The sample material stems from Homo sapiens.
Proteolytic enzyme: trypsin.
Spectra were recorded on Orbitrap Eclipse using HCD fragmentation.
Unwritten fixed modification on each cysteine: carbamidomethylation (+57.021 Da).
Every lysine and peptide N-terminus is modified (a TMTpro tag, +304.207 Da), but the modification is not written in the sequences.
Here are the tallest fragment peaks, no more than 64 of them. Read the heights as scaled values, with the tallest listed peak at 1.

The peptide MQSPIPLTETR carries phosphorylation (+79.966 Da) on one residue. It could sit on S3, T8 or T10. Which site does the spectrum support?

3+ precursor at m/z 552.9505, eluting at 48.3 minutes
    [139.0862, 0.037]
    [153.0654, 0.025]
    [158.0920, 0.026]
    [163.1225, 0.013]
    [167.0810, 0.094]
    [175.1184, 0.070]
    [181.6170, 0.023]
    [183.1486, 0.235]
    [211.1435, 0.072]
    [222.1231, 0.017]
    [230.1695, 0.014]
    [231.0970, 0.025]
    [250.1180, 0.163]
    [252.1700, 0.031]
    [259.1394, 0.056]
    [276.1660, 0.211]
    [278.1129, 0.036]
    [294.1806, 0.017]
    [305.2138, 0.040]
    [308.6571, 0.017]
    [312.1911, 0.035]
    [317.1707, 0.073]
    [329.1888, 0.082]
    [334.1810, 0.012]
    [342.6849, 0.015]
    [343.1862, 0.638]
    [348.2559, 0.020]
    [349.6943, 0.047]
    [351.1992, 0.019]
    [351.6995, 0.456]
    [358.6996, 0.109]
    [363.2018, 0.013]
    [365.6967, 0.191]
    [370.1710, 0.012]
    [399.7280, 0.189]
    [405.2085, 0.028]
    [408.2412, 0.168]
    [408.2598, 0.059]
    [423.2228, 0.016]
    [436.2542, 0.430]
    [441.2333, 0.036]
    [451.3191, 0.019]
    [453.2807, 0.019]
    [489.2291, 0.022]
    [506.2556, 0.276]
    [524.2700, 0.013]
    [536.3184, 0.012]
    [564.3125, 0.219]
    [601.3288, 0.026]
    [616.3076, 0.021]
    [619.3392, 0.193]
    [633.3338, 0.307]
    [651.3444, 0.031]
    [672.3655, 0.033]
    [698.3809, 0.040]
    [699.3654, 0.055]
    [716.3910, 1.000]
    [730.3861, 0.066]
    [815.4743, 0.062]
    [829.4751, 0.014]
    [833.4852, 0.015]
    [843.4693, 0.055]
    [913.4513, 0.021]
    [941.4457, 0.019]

The residue carrying it is S3: MQS[+79.9663]PIPLTETR. The fragment evidence, y4 at 506.2556, y5 at 619.3392 and y6 at 716.3910, agrees with S3 but not with T8. What is seen for y2 at 276.1660, y4 at 506.2556 and y6 at 716.3910 fits S3 and does not fit T10.

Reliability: 99%
Ion assignments:
y6 716.39
b1 436.25
b3-H3PO4 633.33
y4 506.26
internal-PI-CO 183.15
b2 564.31
y2 276.17
y5 619.34
y6 2+ 358.70
internal-PI 211.14
y1 175.12
b4-H3PO4 730.39
a1 408.26
y2-NH3 259.14
b5-H3PO4 843.47
y6-NH3 699.37
y6-H2O 2+ 349.69
y6-H2O 698.38
tag ion 305.21
internal-PLTE 441.23
internal-PLT 312.19
y3 405.21
y1-NH3 158.09
y5-H2O 601.33
internal-TE 231.10
y4-NH3 489.23
a5 913.45
b5 941.45
internal-PLT-H2O 294.18
y7 829.48
a2 536.32